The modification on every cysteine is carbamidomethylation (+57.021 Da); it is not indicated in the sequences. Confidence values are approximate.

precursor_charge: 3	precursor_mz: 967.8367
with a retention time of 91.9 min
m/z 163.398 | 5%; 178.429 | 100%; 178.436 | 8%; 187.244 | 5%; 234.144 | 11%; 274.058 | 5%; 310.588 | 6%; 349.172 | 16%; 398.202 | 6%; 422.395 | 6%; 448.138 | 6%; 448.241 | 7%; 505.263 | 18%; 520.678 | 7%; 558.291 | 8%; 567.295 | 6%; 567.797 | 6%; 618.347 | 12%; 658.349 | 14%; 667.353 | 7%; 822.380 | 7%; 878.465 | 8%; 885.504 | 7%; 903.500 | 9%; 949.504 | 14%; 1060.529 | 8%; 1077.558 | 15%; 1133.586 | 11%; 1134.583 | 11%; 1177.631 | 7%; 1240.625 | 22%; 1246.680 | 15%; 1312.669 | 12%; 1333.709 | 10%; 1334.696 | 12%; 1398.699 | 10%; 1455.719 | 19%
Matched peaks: {"y2": 234.14, "y3": 349.17, "y4": 448.24, "y5": 505.26, "y6": 618.35, "y8": 878.47, "y9": 949.50, "y10": 1077.56, "y11": 1240.63, "y13": 1398.70, "y14": 1455.72, "b9": 903.50, "b11": 1133.59, "b11^2": 567.30, "b12": 1246.68, "b13": 1333.71, "b13^2": 667.35, "b26^2": 1334.70, "y9-64": 885.50, "y10-17": 1060.53, "b11-18^2": 558.29, "b13-18^2": 658.35, "b11^2+i": 567.80, "b11+i": 1134.58}
Top hit: FSLDGKAALTELSLGSAYQAM[+15.9949]ILGVDSK, secure
Precursor mass error: +1.4 ppm | From protein: Apolipoprotein B-100 (APOB, P04114) | Protein positions: 1697-1724 | Organism: Homo sapiens | Order not shown by the fragments: F1-L9, T10-E11, S16-A17, M21-I22, S27-K28

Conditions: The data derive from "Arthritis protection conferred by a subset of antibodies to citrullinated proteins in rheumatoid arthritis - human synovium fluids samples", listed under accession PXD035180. The sample was prepared from Homo sapiens. The sample: material: synovial fluid, immunoprecipitated; clinical group: rheumatoid arthritis. The protein sample was treated with trypsin for digestion. MS instrument: Orbitrap Fusion Lumos | fragmentation: HCD.